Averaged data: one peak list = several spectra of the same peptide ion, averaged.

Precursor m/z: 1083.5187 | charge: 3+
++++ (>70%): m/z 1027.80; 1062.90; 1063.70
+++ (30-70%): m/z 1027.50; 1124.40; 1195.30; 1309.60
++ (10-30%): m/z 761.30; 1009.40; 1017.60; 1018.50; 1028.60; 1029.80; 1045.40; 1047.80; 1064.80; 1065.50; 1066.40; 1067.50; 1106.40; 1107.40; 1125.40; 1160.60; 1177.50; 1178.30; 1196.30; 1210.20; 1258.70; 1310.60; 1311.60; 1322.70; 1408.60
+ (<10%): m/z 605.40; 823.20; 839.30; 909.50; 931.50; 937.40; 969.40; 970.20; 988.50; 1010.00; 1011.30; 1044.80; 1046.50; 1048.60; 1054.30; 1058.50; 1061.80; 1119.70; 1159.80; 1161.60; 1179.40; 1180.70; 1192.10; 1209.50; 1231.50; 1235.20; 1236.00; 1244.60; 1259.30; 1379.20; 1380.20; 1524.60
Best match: MNEETGADYLAPWQLAQVADGGGLGVIEESK (strong)
PTMs: none; Chemical formula: C141H218N36O50S; Calculated mass: 3247.5343 Da; Protein: Prostaglandin reductase 2 (Ptgr2, Q5BK81); Protein positions: 56-86; Order not shown by the fragments: M1-A7, D8-Y9, P12-V18, G23-L24, G25-V26, E28-K31
What each peak is: {"605.40": "y5", "761.30": "y7", "931.50": "y9", "988.50": "y10", "1009.40": "b18^2", "1011.30": "b9", "1027.80": "y20^2", "1044.80": "b19^2", "1045.40": "y11", "1046.50": "y11+i", "1062.90": "y21^2", "1106.40": "b10-18", "1107.40": "b10-17", "1119.70": "y22^2", "1124.40": "b10", "1125.40": "b10+i", "1160.60": "y12", "1161.60": "y12+i", "1178.30": "b11-17", "1179.40": "b11-17+i", "1192.10": "y23-18^2", "1195.30": "b11", "1196.30": "b11+i", "1231.50": "y13", "1244.60": "b24^2", "1258.70": "y24^2", "1322.70": "y26^2 or b26^2", "1379.20": "b27^2"}

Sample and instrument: Sampled organism(s): Rattus norvegicus. Fragmentation by CID. MS2 resolution: low (0.5 m/z tolerance).